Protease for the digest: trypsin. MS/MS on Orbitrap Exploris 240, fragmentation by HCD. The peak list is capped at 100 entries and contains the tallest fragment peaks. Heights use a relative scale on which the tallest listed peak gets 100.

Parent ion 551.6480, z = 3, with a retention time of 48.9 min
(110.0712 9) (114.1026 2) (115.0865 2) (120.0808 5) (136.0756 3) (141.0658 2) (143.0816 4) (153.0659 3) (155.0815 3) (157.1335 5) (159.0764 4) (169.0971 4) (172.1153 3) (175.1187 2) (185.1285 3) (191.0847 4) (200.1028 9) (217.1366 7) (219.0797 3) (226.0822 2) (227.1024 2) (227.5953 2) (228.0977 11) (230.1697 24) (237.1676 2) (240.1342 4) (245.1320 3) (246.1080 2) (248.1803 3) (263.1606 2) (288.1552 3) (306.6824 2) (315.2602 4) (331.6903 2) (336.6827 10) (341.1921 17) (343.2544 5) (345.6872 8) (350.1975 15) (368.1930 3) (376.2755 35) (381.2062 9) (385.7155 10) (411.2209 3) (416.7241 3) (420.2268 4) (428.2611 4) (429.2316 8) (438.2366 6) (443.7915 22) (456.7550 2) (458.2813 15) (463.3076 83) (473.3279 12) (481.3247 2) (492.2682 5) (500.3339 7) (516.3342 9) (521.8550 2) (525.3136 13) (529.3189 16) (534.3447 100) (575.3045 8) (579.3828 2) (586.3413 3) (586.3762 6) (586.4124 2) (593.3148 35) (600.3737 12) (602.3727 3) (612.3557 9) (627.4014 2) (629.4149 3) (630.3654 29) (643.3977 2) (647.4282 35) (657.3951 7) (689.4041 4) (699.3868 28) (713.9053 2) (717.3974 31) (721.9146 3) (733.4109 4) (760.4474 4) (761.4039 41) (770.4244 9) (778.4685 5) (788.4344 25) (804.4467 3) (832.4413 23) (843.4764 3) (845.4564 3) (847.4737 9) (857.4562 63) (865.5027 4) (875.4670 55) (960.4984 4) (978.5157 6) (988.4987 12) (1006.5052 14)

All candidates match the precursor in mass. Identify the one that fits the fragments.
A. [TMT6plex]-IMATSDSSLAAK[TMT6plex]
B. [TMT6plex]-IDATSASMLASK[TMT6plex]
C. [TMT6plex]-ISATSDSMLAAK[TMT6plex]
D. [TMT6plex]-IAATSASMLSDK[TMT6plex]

B, namely [TMT6plex]-IDATSASMLASK[TMT6plex]. Ion types: b and y; matched: 3 for A, 14 for B, 4 for C and 3 for D.

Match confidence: confident, 99%
Assigned peaks: 141.0658 (int(SA-H2O)); 157.1335 (int(LA-CO)); 159.0764 (int(SA)); 185.1285 (int(LA)); 191.0847 (int(SM-CO)); 217.1366 (int(ML-CO)); 219.0797 (int(SM)); 228.0977 (int(SAS-H2O)); 230.1697 (cleaved tag); 245.1320 (int(ML)); 246.1080 (int(SAS)); 315.2602 (a_1); 343.2544 (b_1); 376.2755 (y_1); 458.2813 (b_2); 463.3076 (y_2); 516.3342 (y_3-H2O); 529.3189 (b_3); 534.3447 (y_3); 602.3727 (a_4); 612.3557 (b_4-H2O); 629.4149 (y_4-H2O); 630.3654 (b_4); 647.4282 (y_4); 689.4041 (a_5); 699.3868 (b_5-H2O); 717.3974 (b_5); 770.4244 (b_6-H2O); 778.4685 (y_5); 788.4344 (b_6); 847.4737 (a_7); 857.4562 (b_7-H2O); 865.5027 (y_6); 875.4670 (b_7); 978.5157 (a_8); 988.4987 (b_8-H2O); 1006.5052 (b_8)